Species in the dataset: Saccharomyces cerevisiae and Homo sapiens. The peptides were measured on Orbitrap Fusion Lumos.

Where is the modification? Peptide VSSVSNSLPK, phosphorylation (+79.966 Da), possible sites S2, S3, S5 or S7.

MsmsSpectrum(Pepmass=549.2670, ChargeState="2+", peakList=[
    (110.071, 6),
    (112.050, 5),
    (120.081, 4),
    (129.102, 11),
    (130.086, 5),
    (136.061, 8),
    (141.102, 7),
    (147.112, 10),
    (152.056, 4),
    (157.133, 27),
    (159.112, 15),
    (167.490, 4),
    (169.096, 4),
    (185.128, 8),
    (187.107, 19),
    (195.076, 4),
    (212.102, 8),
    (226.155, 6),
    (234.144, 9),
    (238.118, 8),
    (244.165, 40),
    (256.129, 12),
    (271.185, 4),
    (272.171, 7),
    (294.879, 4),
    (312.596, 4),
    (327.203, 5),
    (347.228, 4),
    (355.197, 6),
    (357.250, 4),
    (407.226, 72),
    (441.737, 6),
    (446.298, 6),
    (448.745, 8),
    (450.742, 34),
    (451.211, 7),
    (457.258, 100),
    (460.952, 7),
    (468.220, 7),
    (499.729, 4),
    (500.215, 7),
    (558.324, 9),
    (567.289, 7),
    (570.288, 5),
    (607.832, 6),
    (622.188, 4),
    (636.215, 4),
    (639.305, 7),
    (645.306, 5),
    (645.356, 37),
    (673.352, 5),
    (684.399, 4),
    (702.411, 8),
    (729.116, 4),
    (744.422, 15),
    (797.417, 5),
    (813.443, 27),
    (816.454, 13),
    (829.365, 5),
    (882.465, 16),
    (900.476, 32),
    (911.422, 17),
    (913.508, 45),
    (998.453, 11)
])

Site = S3; peptide = VSS[Phospho]VSNSLPK. b_2 at 187.107 and y_8 at 911.422 can be explained by S3 but not by S2. On the basis of y_6 at 645.356 and y_7 at 744.422, the site that fits is S3, not S5. The modification must be on S3, not on S7, to fit y_5 at 558.324, y_6 at 645.356 and y_7 at 744.422.

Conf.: 0.99
Ion assignments: 129.102 is y_1-H2O, 130.086 is y_1-NH3, 147.112 is y_1, 159.112 is a_2, 169.096 is b_2-H2O, 187.107 is b_2, 226.155 is y_2-H2O, 244.165 is y_2, 256.129 is b_3-H3PO4, 355.197 is b_4-H3PO4, 357.250 is y_3, 407.226 is y_8-H3PO4++, 450.742 is y_9-H3PO4++, 499.729 is y_9++, 558.324 is y_5, 645.356 is y_6, 744.422 is y_7, 813.443 is y_8-H3PO4, 900.476 is y_9-H3PO4, 911.422 is y_8, 998.453 is y_9